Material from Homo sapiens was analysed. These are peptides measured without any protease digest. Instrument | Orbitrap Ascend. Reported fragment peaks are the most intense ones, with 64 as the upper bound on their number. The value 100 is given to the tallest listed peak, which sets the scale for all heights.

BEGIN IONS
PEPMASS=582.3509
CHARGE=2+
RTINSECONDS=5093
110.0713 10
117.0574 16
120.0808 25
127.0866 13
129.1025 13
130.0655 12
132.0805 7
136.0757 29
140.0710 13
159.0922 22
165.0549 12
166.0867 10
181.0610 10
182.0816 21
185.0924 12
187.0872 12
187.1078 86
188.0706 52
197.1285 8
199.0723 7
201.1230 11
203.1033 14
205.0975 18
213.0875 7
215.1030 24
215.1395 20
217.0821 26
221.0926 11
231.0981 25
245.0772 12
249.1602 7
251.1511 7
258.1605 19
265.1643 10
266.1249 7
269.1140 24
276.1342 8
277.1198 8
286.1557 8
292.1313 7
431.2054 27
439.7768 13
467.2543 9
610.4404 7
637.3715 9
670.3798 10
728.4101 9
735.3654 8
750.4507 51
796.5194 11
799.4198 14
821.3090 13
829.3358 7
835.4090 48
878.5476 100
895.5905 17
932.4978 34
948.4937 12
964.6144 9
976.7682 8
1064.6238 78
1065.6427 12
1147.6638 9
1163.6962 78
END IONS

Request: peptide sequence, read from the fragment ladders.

Converting the precursor at m/z 582.3509 (2+) to neutral mass gives 1162.687 Da.

The y-ion series, read from the C-terminus, with a start of 19.018 (water plus a proton):
y1 182.0816: +163.0638 = Y
y2 269.1140: +87.0324 = S
y 637.3715: +368.2575 = residues not identified by this step
y 750.4507: +113.0792 = L/I
y 878.5476: +128.0969 = K
y 1064.6238: +186.0762 = W
From the end of the y ladder to the whole peptide (MH+): 99.07 = V

The b series goes from the N-terminus, and its starting value is a proton (1.007):
b2 286.1557: +285.1484 = a gap that fits E + R, or V + W (order open)
b 796.5194: +510.3637 = residues not identified by this step
b 895.5905: +99.0711 = V
Subtract the last b ion from the whole peptide (MH+, less water): 250.09 = a gap that fits C + F, or S + Y (order open)

Given the precursor mass, the b ion at 796.5194 and the y ion at 637.3715 break bonds that are 269.19 apart: a gap that fits L/I + R (order open)

These steps get as far as VWKL{269.19}VSY, leaving the gaps open. L is written for L/I.

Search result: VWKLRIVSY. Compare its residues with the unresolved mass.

269.19 = RI (calculated 269.185)
The peptide's calculated mass is 1162.686 Da.

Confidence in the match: confident, 99%
Ion assignments: 878.55 = y7, 1064.62 = y8, 1163.70 = precursor, 750.45 = y6, 136.08 = Y immonium, 269.11 = y2, 159.09 = W immonium, 182.08 = y1, 258.16 = a2, 895.59 = b7, 439.78 = y7^2, 796.52 = b6, 637.37 = y5, 964.61 = b8-18, 286.16 = b2